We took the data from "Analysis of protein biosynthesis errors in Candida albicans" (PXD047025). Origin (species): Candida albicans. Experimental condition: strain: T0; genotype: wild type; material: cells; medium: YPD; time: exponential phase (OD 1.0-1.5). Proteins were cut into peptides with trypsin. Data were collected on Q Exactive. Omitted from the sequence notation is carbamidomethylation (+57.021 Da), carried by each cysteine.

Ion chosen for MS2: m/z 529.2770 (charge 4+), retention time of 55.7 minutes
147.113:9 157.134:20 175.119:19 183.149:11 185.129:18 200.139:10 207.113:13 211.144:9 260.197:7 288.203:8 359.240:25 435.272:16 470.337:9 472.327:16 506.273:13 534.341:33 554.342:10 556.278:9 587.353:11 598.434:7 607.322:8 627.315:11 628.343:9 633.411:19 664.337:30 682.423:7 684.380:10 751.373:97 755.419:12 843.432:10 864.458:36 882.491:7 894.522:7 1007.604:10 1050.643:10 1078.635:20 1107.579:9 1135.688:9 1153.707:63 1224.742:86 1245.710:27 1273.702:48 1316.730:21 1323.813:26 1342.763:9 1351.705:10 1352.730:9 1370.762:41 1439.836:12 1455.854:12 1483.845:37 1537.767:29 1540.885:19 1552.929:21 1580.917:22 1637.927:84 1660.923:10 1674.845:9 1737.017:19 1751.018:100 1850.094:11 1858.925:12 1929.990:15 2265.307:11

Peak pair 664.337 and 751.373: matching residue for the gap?
The gap equals 87.036 and corresponds to serine (S), which has a residue mass of 87.032.

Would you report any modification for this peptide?
Negative.

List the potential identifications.
LAAPSHWMLDKLSGTYAPR - high

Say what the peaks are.
175.119 is y1 | 506.273 is y4 | 607.322 is y5 | 664.337 is y6 | 751.373 is y7 | 864.458 is y8 | 1107.579 is y10 | 1351.705 is y12 | 1674.845 is y14 | 1858.925 is y16 | 185.129 is b2 | 157.134 is a2

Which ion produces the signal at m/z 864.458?
The peak at m/z 864.458 is assigned to y8, which represents the last 8 residues (LSGTYAPR), charge 1+.

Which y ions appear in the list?
y1, y4, y5, y6, y7, y8, y10, y12, y14 and y16.